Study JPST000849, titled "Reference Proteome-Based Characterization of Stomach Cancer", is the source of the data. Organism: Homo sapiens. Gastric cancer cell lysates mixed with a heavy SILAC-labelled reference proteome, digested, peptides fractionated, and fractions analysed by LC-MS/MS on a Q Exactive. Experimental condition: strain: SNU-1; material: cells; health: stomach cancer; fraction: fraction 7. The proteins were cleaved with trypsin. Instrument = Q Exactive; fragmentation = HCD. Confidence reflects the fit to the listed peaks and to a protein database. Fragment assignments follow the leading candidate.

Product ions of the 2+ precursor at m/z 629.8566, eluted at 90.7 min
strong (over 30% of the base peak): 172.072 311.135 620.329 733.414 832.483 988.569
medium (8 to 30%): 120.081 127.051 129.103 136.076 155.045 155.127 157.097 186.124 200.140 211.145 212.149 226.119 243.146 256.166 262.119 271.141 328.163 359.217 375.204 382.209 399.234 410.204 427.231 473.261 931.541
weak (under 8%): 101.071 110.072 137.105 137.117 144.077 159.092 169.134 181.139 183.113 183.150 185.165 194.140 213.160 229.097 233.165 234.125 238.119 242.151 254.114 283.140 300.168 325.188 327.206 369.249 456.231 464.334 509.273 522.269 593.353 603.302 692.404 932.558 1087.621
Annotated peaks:
155.127,y1
212.149,y2
359.217,y3
473.261,y4
620.329,y5
733.414,y6
832.483,y7
988.569,y9
172.072,b2
271.141,b3
328.163,b4
427.231,b5
137.117,y1-H2O
194.140,y2-H2O
456.231,y4-NH3
603.302,y5-NH3
155.045,b2-NH3
254.114,b3-NH3
311.135,b4-NH3
410.204,b5-NH3
509.273,b6-NH3
144.077,a2
243.146,a3
300.168,a4
399.234,a5
129.103,internal VG-CO
157.097,internal VG
185.165,internal VL-CO
213.160,internal VL
234.125,internal FN-CO
256.166,internal VGV
262.119,internal FN
369.249,internal GVVL
375.204,internal LFN
522.269,internal LFNF
120.081,F immonium
ID: GNVGVVLFNFGK[Label:13C(6)15N(2)]
Estimated probability: 99%
Alternative assignments: none found
Mods: a heavy SILAC label on K12
Monoisotopic mass: 1257.6961 Da
Precursor error: +2.0 ppm
Intensity explained: 77%
Cleavages seen: 10 of 11
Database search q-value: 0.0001
Protein: Deoxyuridine 5'-triphosphate nucleotidohydrolase, mitochondrial (DUT, P33316)
Order not fixed by the main ion series: G1-N2